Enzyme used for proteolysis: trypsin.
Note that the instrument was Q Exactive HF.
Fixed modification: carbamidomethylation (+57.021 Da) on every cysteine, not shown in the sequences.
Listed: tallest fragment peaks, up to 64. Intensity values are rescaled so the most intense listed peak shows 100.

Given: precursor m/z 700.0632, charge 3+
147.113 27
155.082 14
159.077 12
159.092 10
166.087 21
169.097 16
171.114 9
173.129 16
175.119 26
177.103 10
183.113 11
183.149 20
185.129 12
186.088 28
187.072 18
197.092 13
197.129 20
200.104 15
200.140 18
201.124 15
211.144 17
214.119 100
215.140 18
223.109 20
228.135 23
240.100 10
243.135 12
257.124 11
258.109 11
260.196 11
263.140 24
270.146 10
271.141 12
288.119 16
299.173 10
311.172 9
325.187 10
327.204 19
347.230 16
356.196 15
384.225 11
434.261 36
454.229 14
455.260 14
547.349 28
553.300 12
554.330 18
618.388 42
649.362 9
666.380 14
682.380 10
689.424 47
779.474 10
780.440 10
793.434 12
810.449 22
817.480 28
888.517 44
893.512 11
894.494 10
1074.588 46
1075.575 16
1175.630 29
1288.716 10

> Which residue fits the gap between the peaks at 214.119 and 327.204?
With a residue mass of 113.084, leucine or isoleucine (L/I) matches the gap of 113.085.

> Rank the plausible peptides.
VNIGGLQQLTGEAQAALSSIK [confident]

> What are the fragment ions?
147.113 → y1
260.196 → y2
347.230 → y3
434.261 → y4
547.349 → y5
618.388 → y6
689.424 → y7
817.480 → y8
888.517 → y9
1074.588 → y11
1175.630 → y12
1288.716 → y13
214.119 → b2
327.204 → b3
384.225 → b4
554.330 → b6
810.449 → b8
197.092 → b2-NH3
159.077 → int. TG
171.114 → int. IG
173.129 → int. LS-CO
183.113 → int. LS-H2O
185.129 → int. AL
187.072 → int. GE
197.129 → int. LT-H2O
200.104 → int. AQ
200.140 → int. NI-CO
201.124 → int. LS
215.140 → int. LT
228.135 → int. NI
240.100 → int. GEA-H2O
257.124 → int. QQ
258.109 → int. GEA
271.141 → int. AQA
288.119 → int. TGE
299.173 → int. GLQ
356.196 → int. GGLQ

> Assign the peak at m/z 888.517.
You are looking at y9 at m/z 888.517, which corresponds to the last 9 residues (AQAALSSIK), charge 1+.

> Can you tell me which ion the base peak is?
Assignment for m/z 214.119: b2, i.e. the first 2 residues (VN), charge 1+.

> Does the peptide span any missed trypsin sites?
No, none.

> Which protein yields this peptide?
Vitellogenin B (A0A4Y5R7W2, Locusta migratoria), residues 354 to 374.